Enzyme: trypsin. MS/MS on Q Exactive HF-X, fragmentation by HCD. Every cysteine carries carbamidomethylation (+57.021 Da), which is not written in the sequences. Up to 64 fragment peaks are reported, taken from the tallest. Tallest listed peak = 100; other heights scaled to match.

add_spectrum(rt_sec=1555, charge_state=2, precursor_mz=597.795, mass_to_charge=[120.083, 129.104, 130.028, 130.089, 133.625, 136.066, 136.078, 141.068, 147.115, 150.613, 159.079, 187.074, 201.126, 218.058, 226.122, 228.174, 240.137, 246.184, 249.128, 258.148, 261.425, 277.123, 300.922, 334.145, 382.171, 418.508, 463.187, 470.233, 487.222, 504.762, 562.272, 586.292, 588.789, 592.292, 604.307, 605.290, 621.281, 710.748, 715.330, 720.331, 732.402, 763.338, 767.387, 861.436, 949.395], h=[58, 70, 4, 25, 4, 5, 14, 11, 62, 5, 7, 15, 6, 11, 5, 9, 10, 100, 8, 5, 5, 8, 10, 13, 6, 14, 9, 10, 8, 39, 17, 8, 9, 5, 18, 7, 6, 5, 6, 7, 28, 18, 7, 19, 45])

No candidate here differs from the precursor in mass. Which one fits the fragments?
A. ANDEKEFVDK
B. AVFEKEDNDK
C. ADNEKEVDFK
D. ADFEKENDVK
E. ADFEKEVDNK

Option D.

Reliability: secure
Ions assigned: {"y1": 147.115, "y2": 246.184, "y5": 604.307, "y6": 732.402, "y7": 861.436, "y8^2+": 504.762, "y9^2+": 562.272, "b2": 187.074, "b3": 334.145, "b4": 463.187, "b6": 720.331, "b8": 949.395, "y1-H2O": 129.104, "y1-NH3": 130.089, "y2-H2O": 228.174, "y5-H2O": 586.292, "a2": 159.079, "parent-H2O^2+": 588.789, "int EK-H2O": 240.137, "int FE-CO": 249.128, "int EK": 258.148, "int FE": 277.123, "int KEND": 487.222, "Imm-F": 120.083}